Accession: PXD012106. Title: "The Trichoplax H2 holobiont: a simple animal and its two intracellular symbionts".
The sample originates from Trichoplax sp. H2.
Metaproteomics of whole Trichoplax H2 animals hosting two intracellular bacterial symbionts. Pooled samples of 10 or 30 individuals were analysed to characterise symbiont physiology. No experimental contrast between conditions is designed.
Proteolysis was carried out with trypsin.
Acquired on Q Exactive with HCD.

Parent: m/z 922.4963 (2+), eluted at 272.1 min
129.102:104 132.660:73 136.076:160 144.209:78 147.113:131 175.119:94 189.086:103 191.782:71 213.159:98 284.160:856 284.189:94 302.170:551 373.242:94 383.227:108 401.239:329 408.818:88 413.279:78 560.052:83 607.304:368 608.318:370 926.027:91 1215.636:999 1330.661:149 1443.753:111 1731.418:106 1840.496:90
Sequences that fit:
1) TSIVLDPQTVELC[Carbamidomethyl]GALK [strong, 90%]
Modified residues: carbamidomethylation on C13
Chemical formula: C80H138N20O27S
Mass error: +1.1 ppm
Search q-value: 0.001
From protein: Glycerol-3-phosphate dehydrogenase [NAD(+)] (TRIADDRAFT_38307, B3S8R2)
Observed mass: 1842.978 Da
Fragment matches: 147.11 y1; 1215.64 y11; 608.32 y11++; 1330.66 y12; 1443.75 y13; 189.09 b2; 302.17 b3; 401.24 b4; 129.10 y1-H2O; 284.16 b3-H2O; 383.23 b4-H2O; 373.24 a4; 213.16 int. IV